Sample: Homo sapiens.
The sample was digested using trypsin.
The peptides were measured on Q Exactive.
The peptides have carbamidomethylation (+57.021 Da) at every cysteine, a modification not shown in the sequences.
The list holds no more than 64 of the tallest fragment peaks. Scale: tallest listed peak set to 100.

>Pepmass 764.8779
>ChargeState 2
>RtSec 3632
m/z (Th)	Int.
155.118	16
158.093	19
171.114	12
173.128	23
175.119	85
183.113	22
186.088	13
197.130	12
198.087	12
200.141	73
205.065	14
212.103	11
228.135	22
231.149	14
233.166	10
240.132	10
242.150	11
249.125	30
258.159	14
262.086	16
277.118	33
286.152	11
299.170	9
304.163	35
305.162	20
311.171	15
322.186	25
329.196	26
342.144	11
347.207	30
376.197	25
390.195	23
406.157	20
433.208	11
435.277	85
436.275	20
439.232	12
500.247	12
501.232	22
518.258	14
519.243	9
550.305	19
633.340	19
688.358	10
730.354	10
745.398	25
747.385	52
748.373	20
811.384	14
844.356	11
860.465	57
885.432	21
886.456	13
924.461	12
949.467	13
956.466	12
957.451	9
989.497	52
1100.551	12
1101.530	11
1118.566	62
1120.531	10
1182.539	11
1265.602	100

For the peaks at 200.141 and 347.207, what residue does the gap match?
Taking the difference yields 147.066, in agreement with phenylalanine (F), residue mass 147.068.

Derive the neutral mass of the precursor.
It comes to 1527.741 Da, via (m/z − 1.00728) × 2.

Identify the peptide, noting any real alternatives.
AKFEELNM[Oxidation]DLFR
ID confidence: 0.99
Runners-up: n/a

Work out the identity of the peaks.
| m/z | ion |
|---|---|
| 175.119 | y1 |
| 322.186 | y2 |
| 435.277 | y3 |
| 550.305 | y4 |
| 811.384 | y6 |
| 924.461 | y7 |
| 1182.539 | y9 |
| 200.141 | b2 |
| 347.207 | b3 |
| 158.093 | y1-17 |
| 305.162 | y2-17 |
| 860.465 | y7-64 |
| 518.258 | y8-18^2 |
| 183.113 | b2-17 |
| 329.196 | b3-18 |
| 519.243 | internal FEEL |

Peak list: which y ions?
y1, y2, y3, y4, y6, y7 and y9.

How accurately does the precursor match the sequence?
The calculated value is m/z 764.8769, and the resulting error is +1.4 ppm.